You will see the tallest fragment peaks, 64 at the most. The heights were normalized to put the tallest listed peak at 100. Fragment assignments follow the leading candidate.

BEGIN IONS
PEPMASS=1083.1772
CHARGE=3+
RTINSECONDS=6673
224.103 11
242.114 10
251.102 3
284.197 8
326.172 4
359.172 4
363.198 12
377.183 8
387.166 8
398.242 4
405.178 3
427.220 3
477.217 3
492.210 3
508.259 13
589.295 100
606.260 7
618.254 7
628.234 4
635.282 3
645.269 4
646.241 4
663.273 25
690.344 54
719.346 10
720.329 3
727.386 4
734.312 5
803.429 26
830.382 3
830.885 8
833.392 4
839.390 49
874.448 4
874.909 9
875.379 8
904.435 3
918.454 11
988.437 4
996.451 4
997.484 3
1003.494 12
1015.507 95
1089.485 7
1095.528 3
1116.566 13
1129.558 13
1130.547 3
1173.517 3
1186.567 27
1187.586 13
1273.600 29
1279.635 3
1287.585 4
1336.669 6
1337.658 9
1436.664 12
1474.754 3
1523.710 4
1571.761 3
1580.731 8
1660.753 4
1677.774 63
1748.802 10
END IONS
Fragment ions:
y3 +TSR	363.198
y5 +PE	589.295
y6 +T	690.344
y7 +L	803.429
y8 +D	918.454
y9 +P	1015.507
y9++	508.259
y10 +N	1129.558
y11 +G	1186.567
y12 +S	1273.600
y13 +Y	1436.664
y14 +S	1523.710
y15 +G	1580.731
y16 +P	1677.774
y16++	839.390
y17 +A	1748.802
y17++	874.909
b3 +AIV	284.197
b4 +N	398.242
b7 +PTM	727.386
b8 +F	874.448
b9 +E	1003.494
b10 +L	1116.566
b11 +Y	1279.635
b12 +G	1336.669
y9-H2O	997.484
y16-NH3	1660.753
y16-H2O++	830.382
y16-NH3++	830.885
internal PGS-H2O	224.103
internal PGS	242.114
internal SY	251.102
internal PDL	326.172
internal PGSY	405.178
internal PDLT	427.220
internal PTMF	477.217
internal PGSYS	492.210
internal PTMFE	606.260
internal PTMFEL	719.346
Potential peptides:
1. AIVNPTMFELYGYAPGSYSGNPDLTPETSR [firm, 99%]
Error: -2.5 ppm; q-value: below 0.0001; Protein match: TonB-dependent receptor (Pden_4382, A1BAA2); Protein positions: 424-453; Protein's organism: Paracoccus denitrificans; Stretches of unproven order: A1-V3, P5-M7, P26-E27, T28-R30

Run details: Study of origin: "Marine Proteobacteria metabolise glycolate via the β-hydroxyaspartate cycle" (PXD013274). Source species: Paracoccus denitrificans PD1222. Mid-exponential cells in minimal medium with succinate or glycolate; SDS lysis with heat and sonication, TCEP reduction, iodoacetamide alkylation, SP3 cleanup, trypsin digestion, C18 desalting; LC-MS/MS on Q Exactive. Sample details: strain: PD1222; material: cells; time: mid-exponential phase; extract: SDS lysate, tryptic peptides (SP3). The protease used was trypsin. The instrument was Q Exactive.